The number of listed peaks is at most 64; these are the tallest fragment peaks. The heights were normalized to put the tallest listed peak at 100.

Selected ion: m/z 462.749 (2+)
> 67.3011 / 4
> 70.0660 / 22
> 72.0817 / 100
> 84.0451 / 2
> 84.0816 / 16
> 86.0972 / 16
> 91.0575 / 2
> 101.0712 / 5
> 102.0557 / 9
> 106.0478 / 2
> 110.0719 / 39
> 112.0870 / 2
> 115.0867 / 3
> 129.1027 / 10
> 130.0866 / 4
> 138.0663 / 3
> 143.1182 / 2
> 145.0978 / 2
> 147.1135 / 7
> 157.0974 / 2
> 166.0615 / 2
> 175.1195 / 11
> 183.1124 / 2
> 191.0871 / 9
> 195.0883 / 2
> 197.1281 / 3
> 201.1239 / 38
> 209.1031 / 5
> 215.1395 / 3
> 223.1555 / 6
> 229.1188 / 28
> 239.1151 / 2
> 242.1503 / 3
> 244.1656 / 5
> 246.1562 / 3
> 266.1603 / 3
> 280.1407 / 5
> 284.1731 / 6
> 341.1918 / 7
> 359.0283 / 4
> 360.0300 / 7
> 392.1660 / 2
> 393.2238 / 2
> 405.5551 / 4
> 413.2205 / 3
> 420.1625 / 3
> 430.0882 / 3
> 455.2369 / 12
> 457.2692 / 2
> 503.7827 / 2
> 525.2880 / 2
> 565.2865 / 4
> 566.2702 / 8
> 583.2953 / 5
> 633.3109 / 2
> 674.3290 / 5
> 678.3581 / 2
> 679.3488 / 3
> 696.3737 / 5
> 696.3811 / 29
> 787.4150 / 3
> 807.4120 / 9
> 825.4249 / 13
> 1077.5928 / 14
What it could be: {"VELQNGHK": 0.99}
Modifications: none; Explained intensity: 70%; Protein match: Translation initiation factor IF-1 (infA, A0ABY3Z572); Location: 25-32
Matched peaks:
72.0817  imm V
84.0451  imm E-H2O
84.0816  imm K-NH3
86.0972  imm L/I
101.0712  imm Q
102.0557  imm E
110.0719  imm H
129.1027  y(1)-H2O
130.0866  y(1)-NH3
147.1135  y(1)
195.0883  internal GH
201.1239  a(2)
229.1188  b(2)
242.1503  internal LQ
266.1603  y(2)-H2O
284.1731  y(2)
341.1918  y(3)
413.2205  y(7)²⁺
455.2369  y(4)
566.2702  y(5)-NH3
583.2953  y(5)
679.3488  y(6)-NH3
696.3811  y(6)
807.4120  y(7)-H2O
825.4249  y(7)

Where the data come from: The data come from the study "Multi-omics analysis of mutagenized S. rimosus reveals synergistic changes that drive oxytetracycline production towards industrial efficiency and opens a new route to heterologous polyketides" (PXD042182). Derived from Streptomyces rimosus subsp. rimosus. enzyme=trypsin. Analysis was carried out on Q Exactive HF. Multiply charged fragments may be listed at their singly charged m/z, since the data were charge-deconvoluted.